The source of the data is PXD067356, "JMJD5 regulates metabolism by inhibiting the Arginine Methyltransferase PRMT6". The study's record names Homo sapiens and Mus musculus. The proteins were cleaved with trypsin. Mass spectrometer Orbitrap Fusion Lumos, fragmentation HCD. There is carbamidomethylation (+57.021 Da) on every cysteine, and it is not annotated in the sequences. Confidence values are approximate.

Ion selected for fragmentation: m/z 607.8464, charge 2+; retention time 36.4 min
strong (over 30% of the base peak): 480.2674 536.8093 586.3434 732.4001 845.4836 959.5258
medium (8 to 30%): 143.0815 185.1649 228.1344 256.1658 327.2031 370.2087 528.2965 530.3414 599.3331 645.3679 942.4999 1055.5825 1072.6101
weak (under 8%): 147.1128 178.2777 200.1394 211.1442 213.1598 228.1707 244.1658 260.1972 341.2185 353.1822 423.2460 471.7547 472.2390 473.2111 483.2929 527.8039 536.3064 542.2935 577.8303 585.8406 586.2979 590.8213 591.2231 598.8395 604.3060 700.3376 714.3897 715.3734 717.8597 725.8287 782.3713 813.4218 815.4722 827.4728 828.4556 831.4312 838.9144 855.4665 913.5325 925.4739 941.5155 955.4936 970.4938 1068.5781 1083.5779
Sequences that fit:
1. (carb)-VINLSDNRLK (confidence 0.70)
Measured neutral mass: 1213.678 Da
Identified fragments: 959.53 is y8; 732.40 is y6; 536.81 is y9 2+; 845.48 is y7; 480.27 is y8 2+; 1072.61 is y9; 370.21 is b3; 530.34 is y4; 228.13 is internal IN; 599.33 is parent-NH3 2+; 942.50 is y8-NH3; 256.17 is b2; 143.08 is b1; 645.37 is y5; 1055.58 is y9-NH3; 528.30 is y9-NH3 2+; 483.29 is b4; 423.25 is y7 2+; 200.14 is internal IN-CO; 471.75 is y8-NH3 2+; 147.11 is y1; 714.39 is y6-H2O; 941.52 is y8-H2O; 1068.58 is b9; 715.37 is y6-NH3; 955.49 is b8; 598.84 is parent-H2O 2+; 353.18 is b3-NH3; 828.46 is y7-NH3; 228.17 is a2; 341.22 is internal INL; 827.47 is y7-H2O; 782.37 is b7-NH3; 260.20 is y2; 527.80 is y9-H2O 2+; 473.21 is internal SDNR